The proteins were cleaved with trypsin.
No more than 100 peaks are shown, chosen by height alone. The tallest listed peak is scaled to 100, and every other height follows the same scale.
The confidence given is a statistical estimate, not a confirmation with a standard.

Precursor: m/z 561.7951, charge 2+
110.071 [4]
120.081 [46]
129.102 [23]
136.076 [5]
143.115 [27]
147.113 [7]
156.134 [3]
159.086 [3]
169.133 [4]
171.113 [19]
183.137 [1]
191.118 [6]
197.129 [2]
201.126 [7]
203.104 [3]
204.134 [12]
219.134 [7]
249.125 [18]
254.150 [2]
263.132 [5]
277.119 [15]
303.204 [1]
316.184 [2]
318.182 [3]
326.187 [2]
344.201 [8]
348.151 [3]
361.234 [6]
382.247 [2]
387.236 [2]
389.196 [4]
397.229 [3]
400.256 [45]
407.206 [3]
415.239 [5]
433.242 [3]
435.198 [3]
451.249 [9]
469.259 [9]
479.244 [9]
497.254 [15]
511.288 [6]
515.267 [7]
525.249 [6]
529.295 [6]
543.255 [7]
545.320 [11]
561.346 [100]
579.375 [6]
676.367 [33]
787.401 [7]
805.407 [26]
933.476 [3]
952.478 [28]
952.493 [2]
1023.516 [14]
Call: VAFEFEPVGK - confident, 99%
Backbone bonds with an ion: 9 of 9 | Observed mass: 1121.576 Da | Residues whose order the peaks leave open: none
Annotation:
mz,ion
120.08,F immonium
400.26,y4+
676.37,y6+
952.48,y8+
143.12,a2+
805.41,y7+
129.10,y1-H2O+
171.11,b2+
249.13,internal-FE-CO
277.12,internal-FE
1023.52,y9+
204.13,y2+
787.40,y7-H2O+
147.11,y1+
511.29,y5-H2O+
529.30,y5+
169.13,internal-PV-CO
318.18,b3+
197.13,internal-PV
382.25,y4-H2O+
254.15,internal-PVG
303.20,y3+